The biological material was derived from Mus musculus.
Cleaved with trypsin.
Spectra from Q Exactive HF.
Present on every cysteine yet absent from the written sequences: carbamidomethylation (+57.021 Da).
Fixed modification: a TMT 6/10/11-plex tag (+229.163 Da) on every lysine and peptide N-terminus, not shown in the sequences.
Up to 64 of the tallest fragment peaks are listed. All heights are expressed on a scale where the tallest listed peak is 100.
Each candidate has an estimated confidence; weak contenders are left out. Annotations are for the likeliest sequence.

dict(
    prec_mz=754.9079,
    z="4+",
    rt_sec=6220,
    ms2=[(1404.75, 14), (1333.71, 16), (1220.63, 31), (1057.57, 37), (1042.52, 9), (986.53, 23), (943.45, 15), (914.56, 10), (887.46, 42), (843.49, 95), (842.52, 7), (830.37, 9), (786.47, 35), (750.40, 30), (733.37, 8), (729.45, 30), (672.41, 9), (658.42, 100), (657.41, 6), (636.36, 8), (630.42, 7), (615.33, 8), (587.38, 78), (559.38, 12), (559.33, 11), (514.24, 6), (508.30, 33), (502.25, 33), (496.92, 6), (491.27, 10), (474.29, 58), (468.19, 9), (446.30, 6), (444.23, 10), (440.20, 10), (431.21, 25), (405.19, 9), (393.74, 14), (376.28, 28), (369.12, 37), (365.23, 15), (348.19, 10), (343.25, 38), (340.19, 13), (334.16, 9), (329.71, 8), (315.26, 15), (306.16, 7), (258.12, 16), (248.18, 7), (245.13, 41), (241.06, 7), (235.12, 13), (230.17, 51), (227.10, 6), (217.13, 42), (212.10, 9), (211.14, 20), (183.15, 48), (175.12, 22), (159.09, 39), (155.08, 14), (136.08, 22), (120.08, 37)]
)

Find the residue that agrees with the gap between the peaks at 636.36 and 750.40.
Gap of 114.04 observed, consistent with residue mass 114.04 for asparagine (N).

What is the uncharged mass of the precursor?
Evaluating 4 × (m/z − 1.00728) gives 3015.602 Da.

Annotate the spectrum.
immonium F = 120.08, immonium Y = 136.08, int(GP) = 155.08, immonium W = 159.09, y1 = 175.12, int(PL-CO) = 183.15, int(PL) = 211.14, int(GGP) = 212.10, int(PF-CO) = 217.13, int(EP) = 227.10, whole tag = 230.17, int(PH) = 235.12, int(PF) = 245.13, int(WA) = 258.12, a1 = 315.26, int(PLE) = 340.19, b1 = 343.25, int(ALY) = 348.19, int(FWA) = 405.19, int(PFW) = 431.21, y7(2+) = 444.23, a2 = 446.30, b2 = 474.29, y4-NH3 = 491.27, int(PFWA) = 502.25, y4 = 508.30, a3 = 559.38, b3 = 587.38, int(PFWAL) = 615.33, a4 = 630.42, y5 = 636.36, b4 = 658.42, b5 = 729.45, y6-NH3 = 733.37, y6 = 750.40, b6 = 786.47, b7 = 843.49, y7 = 887.46, y8 = 986.53, y9 = 1057.57, y10 = 1220.63, y11 = 1333.71, y12 = 1404.75

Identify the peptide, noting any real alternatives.
LMLAAGGPLEPFWALYAVHNQPHVR - confident

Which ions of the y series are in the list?
y1, y4, y5, y6, y7, y8, y9, y10, y11 and y12.

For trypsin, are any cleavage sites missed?
Missed sites: 0.